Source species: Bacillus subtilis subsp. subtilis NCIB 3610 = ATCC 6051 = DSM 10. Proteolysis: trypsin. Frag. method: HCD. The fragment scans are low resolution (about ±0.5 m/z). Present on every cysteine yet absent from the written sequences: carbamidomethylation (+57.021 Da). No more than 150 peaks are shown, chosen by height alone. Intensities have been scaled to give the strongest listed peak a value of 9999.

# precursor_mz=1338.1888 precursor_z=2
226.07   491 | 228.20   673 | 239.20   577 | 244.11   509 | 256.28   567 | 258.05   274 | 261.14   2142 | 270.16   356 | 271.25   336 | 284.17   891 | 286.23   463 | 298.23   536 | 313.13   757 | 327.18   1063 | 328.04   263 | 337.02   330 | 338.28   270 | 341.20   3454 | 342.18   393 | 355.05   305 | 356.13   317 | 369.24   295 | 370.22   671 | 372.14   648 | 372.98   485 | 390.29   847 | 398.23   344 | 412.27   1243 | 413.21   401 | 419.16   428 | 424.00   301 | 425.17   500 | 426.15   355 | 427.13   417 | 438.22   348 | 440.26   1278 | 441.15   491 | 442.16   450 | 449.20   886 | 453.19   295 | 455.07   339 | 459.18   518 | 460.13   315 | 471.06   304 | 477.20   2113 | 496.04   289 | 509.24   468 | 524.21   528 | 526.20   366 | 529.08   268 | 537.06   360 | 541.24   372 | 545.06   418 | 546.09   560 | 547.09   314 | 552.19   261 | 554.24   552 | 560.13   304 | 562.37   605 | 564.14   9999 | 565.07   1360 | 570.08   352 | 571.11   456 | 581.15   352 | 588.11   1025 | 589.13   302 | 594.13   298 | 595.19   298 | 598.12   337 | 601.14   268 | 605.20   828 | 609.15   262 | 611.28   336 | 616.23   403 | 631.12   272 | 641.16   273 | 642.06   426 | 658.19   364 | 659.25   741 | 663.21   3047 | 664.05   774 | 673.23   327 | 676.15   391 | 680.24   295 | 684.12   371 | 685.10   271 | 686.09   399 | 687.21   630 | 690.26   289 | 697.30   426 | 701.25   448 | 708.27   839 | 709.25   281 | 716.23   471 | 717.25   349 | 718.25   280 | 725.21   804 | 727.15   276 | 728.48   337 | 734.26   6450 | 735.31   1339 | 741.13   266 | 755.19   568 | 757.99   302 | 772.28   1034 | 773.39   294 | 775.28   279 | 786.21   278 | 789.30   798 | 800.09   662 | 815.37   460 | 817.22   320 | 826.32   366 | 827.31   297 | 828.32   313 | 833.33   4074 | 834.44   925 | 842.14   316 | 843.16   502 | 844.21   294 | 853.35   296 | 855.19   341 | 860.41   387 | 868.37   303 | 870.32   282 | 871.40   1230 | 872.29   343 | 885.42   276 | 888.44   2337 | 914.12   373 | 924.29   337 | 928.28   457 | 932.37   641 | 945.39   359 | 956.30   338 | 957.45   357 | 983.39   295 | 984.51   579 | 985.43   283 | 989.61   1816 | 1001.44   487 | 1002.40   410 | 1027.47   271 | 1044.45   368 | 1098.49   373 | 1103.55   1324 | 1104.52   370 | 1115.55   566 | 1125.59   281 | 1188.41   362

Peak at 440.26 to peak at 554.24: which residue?
The gap equals 113.98 and corresponds to asparagine (N), which has a residue mass of 114.04.

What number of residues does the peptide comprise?
26 residues long.

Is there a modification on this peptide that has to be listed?
No, none to report.

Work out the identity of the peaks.
y2 +NK = 261.14, y3 +E = 390.29, y4 +S = 477.20, y5 +S = 564.14, y6 +V = 663.21, y7 +A = 734.26, y8 +V = 833.33, y10 +GV = 989.61, y11 +N = 1103.55, b3 +AIV = 284.17, b4 +G = 341.20, b5 +V = 440.26, b6 +N = 554.24, b7 +G = 611.28, b9 +NY = 888.44, b10 +I = 1001.44, b11 +N = 1115.55, y2-17 = 244.11, y3-18 = 372.14, y4-18 = 459.18, y8-18 = 815.37, b8-17 = 708.27, b9-17 = 871.40, b10-17 = 984.51, b11-17 = 1098.49, a5 = 412.27, a9 = 860.41, b5 iso1 = 441.15, y5 iso1 = 565.07, y6 iso1 = 664.05, b8-17 iso1 = 709.25, y7 iso1 = 735.31, y8 iso1 = 834.44, b9-17 iso1 = 872.29, b10-17 iso1 = 985.43, y11 iso1 = 1104.52

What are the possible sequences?
  AIVGVNGNYINIQDTNGVVAVSSENK	0.99

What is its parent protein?
Cell division protein FtsA (ftsA, P28264), residues 75 to 100.

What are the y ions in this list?
y2, y3, y4, y5, y6, y7, y8, y10 and y11.

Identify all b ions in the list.
b3, b4, b5, b6, b7, b9, b10 and b11.